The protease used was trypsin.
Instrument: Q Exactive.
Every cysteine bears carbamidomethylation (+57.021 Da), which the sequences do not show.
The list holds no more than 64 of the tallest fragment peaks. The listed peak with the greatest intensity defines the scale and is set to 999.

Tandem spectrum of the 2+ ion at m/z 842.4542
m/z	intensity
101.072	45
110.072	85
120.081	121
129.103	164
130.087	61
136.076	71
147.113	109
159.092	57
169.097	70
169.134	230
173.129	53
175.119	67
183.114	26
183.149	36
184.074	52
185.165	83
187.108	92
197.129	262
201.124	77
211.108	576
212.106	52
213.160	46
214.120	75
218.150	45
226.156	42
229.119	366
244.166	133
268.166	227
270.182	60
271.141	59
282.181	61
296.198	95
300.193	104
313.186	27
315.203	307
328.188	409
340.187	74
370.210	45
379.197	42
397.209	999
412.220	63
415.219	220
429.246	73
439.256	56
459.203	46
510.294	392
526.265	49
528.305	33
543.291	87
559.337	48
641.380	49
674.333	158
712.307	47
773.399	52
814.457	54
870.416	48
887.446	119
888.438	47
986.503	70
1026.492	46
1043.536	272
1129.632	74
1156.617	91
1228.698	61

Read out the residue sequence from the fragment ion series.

The neutral mass calculated from the precursor m/z 842.4542 and charge 2+ is 1682.894 Da.

Stepping through the y ions from the C-terminus, beginning from water plus a proton (19.018):
y1 147.113: +128.095 = K
y2 218.150: +71.037 = A
y3 315.203: +97.053 = P
y4 429.246: +114.043 = N
y5 543.291: +114.045 = N
y6 674.333: +131.042 = M
y7 773.399: +99.066 = V
y8 887.446: +114.047 = N
y9 986.503: +99.057 = V
y10 1043.536: +57.033 = G
y11 1156.617: +113.081 = L/I
Delta mass, final y ion to intact peptide (MH+): 527.28 = an unassigned stretch

Take a proton (1.007) as the start and read the b series from the N-terminus:
b2 229.119: +228.112 = a gap that could be D + L/I, or E + V, or M + P
b3 328.188: +99.069 = V
b4 415.219: +87.031 = S
b5 528.305: +113.086 = L/I
b6 641.380: +113.075 = L/I

That gives (228.112 Da)VSLLGVNVMNNPAK; these steps do not settle the rest. Any L could be I.

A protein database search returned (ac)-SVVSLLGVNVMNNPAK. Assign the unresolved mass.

(ac)-SV weighs 228.111, for the gap of 228.112.
The peptide's calculated mass is 1682.903 Da.

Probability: 99%
Ions assigned: 129.103: y1-H2O | 130.087: y1-NH3 | 147.113: y1 | 169.097: internal PA | 187.108: internal VS | 201.124: a2 | 211.108: b2-H2O | 214.120: internal VN | 218.150: y2 | 229.119: b2 | 270.182: internal LGV | 271.141: internal GVN | 300.193: a3 | 313.186: internal VNV | 315.203: y3 | 328.188: b3 | 370.210: internal GVNV | 397.209: b4-H2O | 412.220: y4-NH3 | 415.219: b4 | 429.246: y4 | 459.203: internal NVMN | 510.294: b5-H2O | 526.265: y5-NH3 | 528.305: b5 | 543.291: y5 | 641.380: b6 | 674.333: y6 | 773.399: y7 | 870.416: y8-NH3 | 887.446: y8 | 986.503: y9 | 1043.536: y10 | 1156.617: y11